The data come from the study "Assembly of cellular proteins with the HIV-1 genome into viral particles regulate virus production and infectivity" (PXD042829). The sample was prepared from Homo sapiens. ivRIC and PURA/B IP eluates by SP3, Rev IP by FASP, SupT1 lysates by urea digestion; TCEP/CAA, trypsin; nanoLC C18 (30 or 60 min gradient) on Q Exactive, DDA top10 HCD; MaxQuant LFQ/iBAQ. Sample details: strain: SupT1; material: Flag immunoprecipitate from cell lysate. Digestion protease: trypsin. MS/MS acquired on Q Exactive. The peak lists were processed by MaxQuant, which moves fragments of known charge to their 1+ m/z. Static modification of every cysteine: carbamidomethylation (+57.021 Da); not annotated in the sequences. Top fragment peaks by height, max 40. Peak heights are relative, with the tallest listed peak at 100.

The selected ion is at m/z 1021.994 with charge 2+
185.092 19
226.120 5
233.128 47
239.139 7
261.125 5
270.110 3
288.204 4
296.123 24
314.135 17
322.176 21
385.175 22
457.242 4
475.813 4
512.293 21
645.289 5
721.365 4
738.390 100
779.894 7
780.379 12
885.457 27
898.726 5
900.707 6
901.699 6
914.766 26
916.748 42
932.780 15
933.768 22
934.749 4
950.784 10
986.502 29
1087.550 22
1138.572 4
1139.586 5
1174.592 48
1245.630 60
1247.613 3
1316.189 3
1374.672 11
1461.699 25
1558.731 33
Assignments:
ion	m/z
y2+	288.20
y4+	512.29
y6+	738.39
y7+	885.46
y8+	986.50
y9+	1087.55
y10+	1174.59
y11+	1245.63
y12+	1374.67
y13+	1461.70
y14+	1558.73
y14++	779.89
b3+	322.18
y6-NH3+	721.37
int(PS)	185.09
int(PY-CO)	233.13
int(PY)	261.13
int(PSE-H2O)	296.12
int(PSE)	314.14
int(PSEA)	385.18
int(PYPSEA)	645.29
Putative peptide: [-17.0265]-QLPYPSEASTTFPESHLR
How sure: confident, 99%
Modified residues: cyclisation to pyroglutamate on the N-terminus; Theoretical neutral mass: 2041.9745 Da; Share of listed intensity explained: 75%; Backbone bonds with an ion: 12 of 17; Protein's organism: Homo sapiens; Measured neutral mass: 2041.973 Da; Stretches of unproven order: Q1-P3, P13-E14, S15-H16, L17-R18